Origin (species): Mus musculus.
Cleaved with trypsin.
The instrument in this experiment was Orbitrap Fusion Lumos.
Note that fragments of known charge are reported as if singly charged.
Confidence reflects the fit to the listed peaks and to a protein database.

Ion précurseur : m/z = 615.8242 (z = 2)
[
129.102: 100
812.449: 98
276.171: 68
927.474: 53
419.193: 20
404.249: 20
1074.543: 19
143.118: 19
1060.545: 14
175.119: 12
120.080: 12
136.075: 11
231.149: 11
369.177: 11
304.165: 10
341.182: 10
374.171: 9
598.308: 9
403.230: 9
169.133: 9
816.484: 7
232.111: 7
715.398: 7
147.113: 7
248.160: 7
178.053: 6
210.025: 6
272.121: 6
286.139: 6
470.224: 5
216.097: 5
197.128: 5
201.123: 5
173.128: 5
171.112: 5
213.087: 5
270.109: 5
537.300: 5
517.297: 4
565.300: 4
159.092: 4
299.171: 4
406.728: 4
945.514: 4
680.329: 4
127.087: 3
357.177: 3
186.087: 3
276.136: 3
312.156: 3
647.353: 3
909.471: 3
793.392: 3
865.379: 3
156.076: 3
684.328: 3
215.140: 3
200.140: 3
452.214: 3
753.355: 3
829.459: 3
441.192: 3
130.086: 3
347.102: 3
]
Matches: {"[Carbamidomethyl]-VFDPVPDGVTK": "80%"}
Precursor neutral mass: 1229.634 Da
Fragment assignments:
129.10 → a1+
812.45 → y8+
276.17 → a2+
927.47 → y9+
419.19 → b3+
404.25 → y4+
1074.54 → y10+
120.08 → imm. F
369.18 → VPDG internal
304.17 → b2+
169.13 → PV-CO internal
715.40 → y7+
147.11 → y1+
248.16 → y2+
272.12 → DGV internal
470.22 → PDGVT internal
197.13 → PV internal
201.12 → VT internal
173.13 → VT-CO internal
213.09 → DP internal
270.11 → PDG internal
565.30 → PVPDGV internal
406.73 → y8++
312.16 → DPV internal
909.47 → y9-H2O+
130.09 → y1-NH3+